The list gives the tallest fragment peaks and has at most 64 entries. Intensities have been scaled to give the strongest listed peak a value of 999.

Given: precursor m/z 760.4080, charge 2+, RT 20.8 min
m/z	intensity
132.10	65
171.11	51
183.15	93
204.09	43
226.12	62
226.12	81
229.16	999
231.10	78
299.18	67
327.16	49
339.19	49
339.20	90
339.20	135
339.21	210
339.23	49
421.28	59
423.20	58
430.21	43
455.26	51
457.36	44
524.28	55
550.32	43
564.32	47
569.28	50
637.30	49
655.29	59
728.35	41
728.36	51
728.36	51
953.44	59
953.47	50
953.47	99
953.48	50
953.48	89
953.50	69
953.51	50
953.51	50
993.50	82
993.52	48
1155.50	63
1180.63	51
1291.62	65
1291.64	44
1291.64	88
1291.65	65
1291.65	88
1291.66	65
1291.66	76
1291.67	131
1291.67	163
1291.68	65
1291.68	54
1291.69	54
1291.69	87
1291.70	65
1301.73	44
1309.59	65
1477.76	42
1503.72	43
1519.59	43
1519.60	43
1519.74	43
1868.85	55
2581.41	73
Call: VAGAPTGSSPQPLQPL
Probability correct: 90%
Next best: none
Calculated mass: 1518.8042 Da
Error: -1.8 ppm
Share of listed intensity explained: 31%
Bonds covered: 6 of 15
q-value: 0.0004
Protein's organism: Homo sapiens
Measured neutral mass: 1518.801 Da
Order not fixed by the main ion series: V1-A2, G3-A4, P5-S9, P10-Q11, P12-Q14
Identified fragments:
229.16 y2+
339.20 y3-H2O+
953.47 b11+
1291.66 b14+
299.18 b4+
132.10 y1+
171.11 b2+
728.36 b9+
550.32 y5-NH3+

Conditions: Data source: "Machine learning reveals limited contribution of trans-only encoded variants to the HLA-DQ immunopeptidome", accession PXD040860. The material is from Homo sapiens. The sample: run type: fraction series; strain: IHW09090; material: HLA-homozygous B lymphoblastoid cells; medium: RPMI with 15% fetal bovine serum and sodium pyruvate; extract: HLA-DQ-bound peptides (SPVL3 antibody affinity eluate); fraction: RP-HPLC fraction 20. The peptides were measured without protease digestion. The peptides were measured on TripleTOF 5600.